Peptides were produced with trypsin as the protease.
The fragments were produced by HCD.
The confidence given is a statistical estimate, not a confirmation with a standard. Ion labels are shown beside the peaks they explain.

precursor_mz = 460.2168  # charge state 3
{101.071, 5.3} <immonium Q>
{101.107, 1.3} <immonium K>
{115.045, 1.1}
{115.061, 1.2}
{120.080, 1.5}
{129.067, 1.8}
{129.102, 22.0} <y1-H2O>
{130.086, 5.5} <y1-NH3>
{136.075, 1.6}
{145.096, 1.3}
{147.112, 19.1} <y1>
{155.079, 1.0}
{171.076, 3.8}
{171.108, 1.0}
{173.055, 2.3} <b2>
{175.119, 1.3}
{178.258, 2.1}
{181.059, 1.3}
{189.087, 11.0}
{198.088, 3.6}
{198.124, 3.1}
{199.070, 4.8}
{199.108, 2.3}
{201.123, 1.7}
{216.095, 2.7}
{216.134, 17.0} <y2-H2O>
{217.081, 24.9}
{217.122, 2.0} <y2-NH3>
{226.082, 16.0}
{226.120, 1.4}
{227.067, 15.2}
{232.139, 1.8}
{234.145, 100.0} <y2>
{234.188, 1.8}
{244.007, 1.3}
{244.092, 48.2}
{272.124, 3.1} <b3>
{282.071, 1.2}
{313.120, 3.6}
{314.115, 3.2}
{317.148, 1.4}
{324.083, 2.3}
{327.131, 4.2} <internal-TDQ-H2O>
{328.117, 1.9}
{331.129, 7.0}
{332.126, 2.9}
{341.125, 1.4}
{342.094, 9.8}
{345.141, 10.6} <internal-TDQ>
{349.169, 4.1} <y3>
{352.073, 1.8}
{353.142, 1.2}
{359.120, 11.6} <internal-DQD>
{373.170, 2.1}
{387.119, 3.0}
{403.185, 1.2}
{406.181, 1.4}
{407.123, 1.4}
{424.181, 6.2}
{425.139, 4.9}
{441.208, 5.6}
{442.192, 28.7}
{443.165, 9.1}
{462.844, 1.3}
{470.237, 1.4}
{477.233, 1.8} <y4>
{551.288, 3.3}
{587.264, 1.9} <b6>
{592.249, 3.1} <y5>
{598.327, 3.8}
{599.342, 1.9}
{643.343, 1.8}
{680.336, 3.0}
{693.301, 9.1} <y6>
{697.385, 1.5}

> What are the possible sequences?
  DGVLDSVTDQDSK (0.99)

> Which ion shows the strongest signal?
The ion y2 gives the peak at m/z 234.145; it corresponds to the last 2 residues (SK), charge 1+.

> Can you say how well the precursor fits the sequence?
Expected m/z 460.2159; deviation +1.9 ppm.